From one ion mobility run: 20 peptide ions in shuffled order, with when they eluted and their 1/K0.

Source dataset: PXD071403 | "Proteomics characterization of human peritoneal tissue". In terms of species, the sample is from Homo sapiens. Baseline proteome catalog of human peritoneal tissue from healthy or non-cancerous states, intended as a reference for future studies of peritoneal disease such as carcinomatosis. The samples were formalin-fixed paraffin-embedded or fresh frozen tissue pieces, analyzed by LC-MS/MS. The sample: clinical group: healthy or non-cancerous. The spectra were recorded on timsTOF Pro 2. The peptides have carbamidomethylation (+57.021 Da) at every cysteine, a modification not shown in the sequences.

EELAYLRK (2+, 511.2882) RT 11.1 min; 1/K0 = 0.841
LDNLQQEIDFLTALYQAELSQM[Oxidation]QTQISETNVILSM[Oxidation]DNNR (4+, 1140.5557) RT 41.9 min; 1/K0 = 1.227
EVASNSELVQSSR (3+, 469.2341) RT 9.5 min; 1/K0 = 0.779
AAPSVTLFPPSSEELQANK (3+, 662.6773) RT 29.0 min; 1/K0 = 0.860
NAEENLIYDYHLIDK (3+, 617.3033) RT 29.1 min; 1/K0 = 0.831
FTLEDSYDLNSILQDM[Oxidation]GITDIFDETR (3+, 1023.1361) RT 41.8 min; 1/K0 = 1.025
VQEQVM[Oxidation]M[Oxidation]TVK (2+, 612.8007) RT 6.7 min; 1/K0 = 0.919
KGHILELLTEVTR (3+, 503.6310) RT 27.1 min; 1/K0 = 0.755
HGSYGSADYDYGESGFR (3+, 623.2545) RT 15.6 min; 1/K0 = 0.870
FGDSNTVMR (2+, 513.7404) RT 10.7 min; 1/K0 = 0.823
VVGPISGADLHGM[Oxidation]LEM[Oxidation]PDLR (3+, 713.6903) RT 23.6 min; 1/K0 = 0.934
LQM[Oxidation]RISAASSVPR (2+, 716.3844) RT 13.6 min; 1/K0 = 0.987
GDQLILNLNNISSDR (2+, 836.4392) RT 29.5 min; 1/K0 = 1.056
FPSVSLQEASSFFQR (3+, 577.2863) RT 34.9 min; 1/K0 = 0.841
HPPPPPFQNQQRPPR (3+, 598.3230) RT 7.8 min; 1/K0 = 0.857
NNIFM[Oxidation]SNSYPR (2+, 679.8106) RT 17.5 min; 1/K0 = 0.932
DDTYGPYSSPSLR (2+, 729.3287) RT 18.3 min; 1/K0 = 0.965
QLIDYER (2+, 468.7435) RT 13.9 min; 1/K0 = 0.815
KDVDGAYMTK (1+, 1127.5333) RT 6.7 min; 1/K0 = 1.424
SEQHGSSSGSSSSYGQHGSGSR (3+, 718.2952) RT 3.5 min; 1/K0 = 0.883